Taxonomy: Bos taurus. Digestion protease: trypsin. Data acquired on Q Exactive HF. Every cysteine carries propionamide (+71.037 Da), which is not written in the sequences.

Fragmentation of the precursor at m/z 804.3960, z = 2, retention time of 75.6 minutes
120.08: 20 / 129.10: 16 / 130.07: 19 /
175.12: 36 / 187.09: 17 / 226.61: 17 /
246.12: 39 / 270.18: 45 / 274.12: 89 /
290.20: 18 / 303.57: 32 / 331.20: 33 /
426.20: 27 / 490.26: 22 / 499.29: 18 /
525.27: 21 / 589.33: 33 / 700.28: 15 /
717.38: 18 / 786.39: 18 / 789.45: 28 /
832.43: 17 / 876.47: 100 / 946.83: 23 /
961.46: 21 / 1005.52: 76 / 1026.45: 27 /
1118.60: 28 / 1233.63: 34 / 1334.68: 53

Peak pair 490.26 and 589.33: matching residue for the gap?
Observed difference: 99.07. Matching residue: valine (V). Residue mass: 99.07.

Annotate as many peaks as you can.
175.12 → y1+
490.26 → y4+
589.33 → y5+
789.45 → y7+
876.47 → y8+
1005.52 → y9+
1118.60 → y10+
1233.63 → y11+
1334.68 → y12+
274.12 → b2+
246.12 → a2+

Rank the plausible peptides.
SWTDLESSIVSVER
P(correct): 0.99

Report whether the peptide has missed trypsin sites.
No missed cleavages.

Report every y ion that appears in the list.
y1, y4, y5, y7, y8, y9, y10, y11 and y12.

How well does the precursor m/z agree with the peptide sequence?
Using the theoretical m/z of 804.3992, one obtains an error of -4.0 ppm.

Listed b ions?
b2.